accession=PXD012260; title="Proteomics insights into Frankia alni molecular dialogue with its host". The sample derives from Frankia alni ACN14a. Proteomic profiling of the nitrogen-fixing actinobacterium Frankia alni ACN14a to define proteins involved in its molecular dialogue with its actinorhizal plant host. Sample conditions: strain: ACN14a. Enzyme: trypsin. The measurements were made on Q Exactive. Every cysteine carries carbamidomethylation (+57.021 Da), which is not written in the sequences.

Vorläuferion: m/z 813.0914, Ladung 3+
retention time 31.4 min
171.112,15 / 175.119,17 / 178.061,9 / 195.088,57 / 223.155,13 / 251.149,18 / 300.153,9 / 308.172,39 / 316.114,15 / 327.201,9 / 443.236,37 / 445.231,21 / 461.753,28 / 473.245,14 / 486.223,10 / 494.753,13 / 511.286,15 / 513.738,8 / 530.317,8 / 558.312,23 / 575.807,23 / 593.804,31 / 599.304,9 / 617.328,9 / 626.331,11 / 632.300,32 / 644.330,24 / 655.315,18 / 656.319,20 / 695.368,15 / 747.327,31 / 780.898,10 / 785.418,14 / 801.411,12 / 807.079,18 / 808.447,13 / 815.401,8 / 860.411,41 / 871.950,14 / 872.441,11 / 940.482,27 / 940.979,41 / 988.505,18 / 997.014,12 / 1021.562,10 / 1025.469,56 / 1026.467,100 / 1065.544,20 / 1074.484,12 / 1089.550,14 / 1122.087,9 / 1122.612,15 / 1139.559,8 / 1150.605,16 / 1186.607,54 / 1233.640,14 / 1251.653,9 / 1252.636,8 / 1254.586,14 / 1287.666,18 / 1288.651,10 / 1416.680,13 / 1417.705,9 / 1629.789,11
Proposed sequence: GHLHIHINVETPTKLDAEQER
Confidence: almost certain
Also possible: n/a
Calculated mass: 2436.2510 Da | Intensity explained: 68% | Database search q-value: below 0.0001 | Protein match: Chaperone protein DnaJ (dnaJ, Q0RP77) | Neutral mass: 2436.252 Da
Peak assignments:
195.09 b(2)
1186.61 y(10)
860.41 y(7)
940.98 y(16)++ iso1
308.17 b(3)
632.30 y(5)
747.33 y(6)
593.80 y(10)++
461.75 b(8)++
940.48 y(16)++
644.33 y(11)++
558.31 b(5)
575.81 b(10)++
445.23 b(4)
1065.54 y(18)++
1287.67 y(11)
251.15 HL internal
988.51 y(8)
807.08 precursor-H2O+++
175.12 y(1)
1150.61 b(10)
1122.61 a(10)
316.11 DAE internal
695.37 b(6)
511.29 b(9)++
1089.55 y(9)
871.95 y(15)++
1233.64 b(11)-H2O
494.75 y(8)++
1416.68 y(12)
808.45 b(7)
223.16 HL-CO internal
997.01 y(17)++
626.33 b(11)++
1629.79 y(14)
1021.56 b(9)
1251.65 b(11)
327.20 INV internal
617.33 b(11)-H2O++
300.15 TPT internal
1122.09 y(19)++
530.32 a(5)
815.40 y(14)++